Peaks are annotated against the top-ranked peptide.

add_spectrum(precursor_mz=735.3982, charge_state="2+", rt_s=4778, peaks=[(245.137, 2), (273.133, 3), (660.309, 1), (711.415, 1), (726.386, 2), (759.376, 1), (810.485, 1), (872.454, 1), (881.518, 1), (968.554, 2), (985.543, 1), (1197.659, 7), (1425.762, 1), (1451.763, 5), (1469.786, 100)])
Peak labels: y5 711.415 | y6 +V 810.485 | y7 +A 881.518 | y8 +S 968.554 | b6 660.309 | b7 +V 759.376 | b8 +L 872.454 | b9 +L 985.543 | parent-H2O^2+ 726.386 | parent 1469.786
Suggested sequence: QMLESAVLLFYR
Conf.: 90%
Next best: n/a
PTMs: none | Molecular formula: C68H108N16O18S | Mass error: +4.8 ppm | Bonds covered: 6 of 11 | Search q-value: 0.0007 | Measured neutral mass: 1468.782 Da

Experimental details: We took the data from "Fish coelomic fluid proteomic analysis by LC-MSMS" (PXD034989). Protein digestion was performed with trypsin. Instrument = timsTOF Pro.